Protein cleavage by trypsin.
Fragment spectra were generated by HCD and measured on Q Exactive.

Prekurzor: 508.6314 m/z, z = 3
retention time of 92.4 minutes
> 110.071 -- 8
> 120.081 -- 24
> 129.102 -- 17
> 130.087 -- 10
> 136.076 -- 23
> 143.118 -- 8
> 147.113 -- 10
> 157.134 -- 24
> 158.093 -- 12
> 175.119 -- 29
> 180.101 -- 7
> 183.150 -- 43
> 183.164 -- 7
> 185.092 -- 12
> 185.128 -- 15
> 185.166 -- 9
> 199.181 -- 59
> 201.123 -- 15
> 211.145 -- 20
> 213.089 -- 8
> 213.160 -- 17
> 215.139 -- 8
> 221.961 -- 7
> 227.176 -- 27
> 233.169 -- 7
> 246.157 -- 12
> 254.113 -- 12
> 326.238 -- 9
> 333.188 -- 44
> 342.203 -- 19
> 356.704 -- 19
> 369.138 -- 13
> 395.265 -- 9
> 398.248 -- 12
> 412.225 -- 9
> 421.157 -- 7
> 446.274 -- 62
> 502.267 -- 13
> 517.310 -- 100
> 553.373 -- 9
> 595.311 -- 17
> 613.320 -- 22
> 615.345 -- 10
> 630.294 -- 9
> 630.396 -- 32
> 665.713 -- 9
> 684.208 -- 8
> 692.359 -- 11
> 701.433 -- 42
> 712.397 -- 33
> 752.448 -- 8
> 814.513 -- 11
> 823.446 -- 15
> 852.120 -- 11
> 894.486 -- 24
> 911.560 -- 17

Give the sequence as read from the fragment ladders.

A precursor at m/z 508.6314 with charge 3+ means a neutral mass of 1522.872 Da.

y ladder from the C-terminus, baseline water + proton = 19.018:
y1 175.119: +156.101 = R
y2 246.157: +71.038 = A
y3 333.188: +87.031 = S
y4 446.274: +113.086 = L/I
y5 517.310: +71.036 = A
y6 630.396: +113.086 = L/I
y7 701.433: +71.037 = A
y8 814.513: +113.080 = L/I
y9 911.560: +97.047 = P
Subtracting the last y ion from MH+: 612.32 = a gap (residues unknown)

b-ion series, N-terminus onward, starting at 1.007 (a proton):
b2 227.176: +226.169 = maybe L/I + L/I
b3 342.203: +115.027 = D
b? 613.320: +271.117 = a gap that could be D + R
b? 823.446: +210.126 = a gap that could be L/I + P
b? 894.486: +71.040 = A

Putting the steps together: [226.169]D[271.117]PLALALSAR. This is not a full sequence. L is written for L/I.

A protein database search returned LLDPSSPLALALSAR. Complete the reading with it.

- LL: calculated 226.168, observed 226.169
- PSS: calculated 271.117, observed 271.117
Whole peptide: calculated 1522.872 Da, measured 1522.872.

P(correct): 0.99
Explained peaks:
m/z 157.134: LA-28 internal
m/z 158.093: y(1)-17
m/z 175.119: y(1)
m/z 183.150: PL-28 internal
m/z 185.092: PS internal
m/z 185.128: LA internal
m/z 199.181: a(2)
m/z 201.123: LS internal
m/z 211.145: PL internal
m/z 213.089: DP internal
m/z 227.176: b(2)
m/z 246.157: y(2)
m/z 333.188: y(3)
m/z 342.203: b(3)
m/z 395.265: PLAL internal
m/z 446.274: y(4)
m/z 517.310: y(5)
m/z 595.311: b(6)-18
m/z 613.320: b(6)
m/z 630.396: y(6)
m/z 692.359: b(7)-18
m/z 701.433: y(7)
m/z 814.513: y(8)
m/z 823.446: b(8)
m/z 894.486: b(9)
m/z 911.560: y(9)